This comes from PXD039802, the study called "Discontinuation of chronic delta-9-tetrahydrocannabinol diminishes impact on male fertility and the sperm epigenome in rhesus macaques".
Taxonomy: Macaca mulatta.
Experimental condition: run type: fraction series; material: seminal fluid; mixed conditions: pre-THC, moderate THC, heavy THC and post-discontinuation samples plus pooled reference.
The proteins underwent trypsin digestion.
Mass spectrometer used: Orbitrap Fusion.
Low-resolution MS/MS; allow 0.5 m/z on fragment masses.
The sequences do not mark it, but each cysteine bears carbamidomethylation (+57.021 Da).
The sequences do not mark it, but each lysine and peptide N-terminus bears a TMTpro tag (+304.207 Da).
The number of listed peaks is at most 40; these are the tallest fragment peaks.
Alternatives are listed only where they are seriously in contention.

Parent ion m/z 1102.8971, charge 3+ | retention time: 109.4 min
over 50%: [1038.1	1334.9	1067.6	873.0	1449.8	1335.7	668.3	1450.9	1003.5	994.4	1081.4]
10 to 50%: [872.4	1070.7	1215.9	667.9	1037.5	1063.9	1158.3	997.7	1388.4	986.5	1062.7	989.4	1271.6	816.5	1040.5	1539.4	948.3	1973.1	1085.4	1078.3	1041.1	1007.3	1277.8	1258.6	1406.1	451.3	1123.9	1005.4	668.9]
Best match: VCNPNNPQECLLLDPGLNEIMEK selected as M+1 [0.45] or VCNPNNPQ(deam)ECLLLDPGLNEIMEK [0.05]
Peak annotations (first sequence):
  451.3 y1
  1067.6 y6
  1334.9 y9
  667.9 y9++
  1449.8 y10
  1003.5 b6
  872.4 b12++
  986.5 b14++
  1063.9 b16++
  1335.7 y9 M+1
  1450.9 y10 M+1